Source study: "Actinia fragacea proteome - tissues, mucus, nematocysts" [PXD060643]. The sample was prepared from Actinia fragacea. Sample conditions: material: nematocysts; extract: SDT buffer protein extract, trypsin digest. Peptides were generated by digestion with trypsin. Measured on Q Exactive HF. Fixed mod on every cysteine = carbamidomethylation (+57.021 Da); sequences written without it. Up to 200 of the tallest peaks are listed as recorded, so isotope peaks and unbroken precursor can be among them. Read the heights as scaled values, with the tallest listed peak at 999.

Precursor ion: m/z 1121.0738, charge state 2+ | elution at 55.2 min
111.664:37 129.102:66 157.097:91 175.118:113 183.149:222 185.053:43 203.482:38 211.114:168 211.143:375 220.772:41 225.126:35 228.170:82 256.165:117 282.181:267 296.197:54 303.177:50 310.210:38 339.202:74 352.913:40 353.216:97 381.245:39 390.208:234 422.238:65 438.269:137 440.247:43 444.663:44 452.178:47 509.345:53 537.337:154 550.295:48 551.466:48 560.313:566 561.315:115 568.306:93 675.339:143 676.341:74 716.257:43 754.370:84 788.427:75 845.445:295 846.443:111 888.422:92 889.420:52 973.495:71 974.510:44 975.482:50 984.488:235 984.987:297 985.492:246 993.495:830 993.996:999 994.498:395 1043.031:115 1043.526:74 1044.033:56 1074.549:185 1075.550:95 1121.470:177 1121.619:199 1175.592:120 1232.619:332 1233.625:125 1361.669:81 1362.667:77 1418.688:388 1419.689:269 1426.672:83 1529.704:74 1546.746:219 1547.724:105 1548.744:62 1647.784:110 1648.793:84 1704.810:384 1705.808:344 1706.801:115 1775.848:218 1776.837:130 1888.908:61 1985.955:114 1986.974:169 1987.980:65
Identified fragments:
mz,ion
129.102,a2
157.097,b2
175.118,y1
183.149,PL-CO internal
211.143,PL internal
228.170,a3
256.165,b3
282.181,PLA internal
296.197,VVP internal
303.177,y2
310.210,VPL internal
339.202,PLAG internal
353.216,b4
381.245,VPLA internal
390.208,y3
440.247,PLAGT internal
509.345,a6
537.337,b6
560.313,y5
561.315,y5 isotope
568.306,PLAGTQ internal
675.339,y6
676.341,y6 isotope
788.427,y7
845.445,y8
846.443,y8 isotope
888.422,y18^2+
973.495,y9
984.488,y20-H2O^2+
984.987,y20-H2O^2+ isotope
985.492,y20-H2O^2+ 2nd isotope
993.495,y20^2+
993.996,y20^2+ isotope
994.498,y20^2+ 2nd isotope
1043.031,y21^2+
1043.526,y21^2+ isotope
1044.033,y21^2+ 2nd isotope
1074.549,y10
1075.550,y10 isotope
1175.592,y11
1232.619,y12
1233.625,y12 isotope
1361.669,y13
1362.667,y13 isotope
1418.688,y14
1419.689,y14 isotope
1529.704,y15-NH3
1546.746,y15
1647.784,y16
1648.793,y16 isotope
1704.810,y17
1705.808,y17 isotope
1706.801,y17 2nd isotope
1775.848,y18
1776.837,y18 isotope
1888.908,y19
Top hit: GVVPLAGTQGEGTTQGLDGLSQR
Probability correct: 99%
Alternative assignments: none found
Modified residues: none
Formula: C93H157N29O35
Monoisotopic mass: 2240.1397 Da
Precursor mass error: -3.0 ppm
Bonds covered: 20 of 22
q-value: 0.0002
Protein: Fructose-bisphosphate aldolase (LOC116288771, A0A6P8H7K2)
Residues: 109-131
Precursor neutral mass: 2240.133 Da
Stretches of unproven order: G1-V2, G19-L20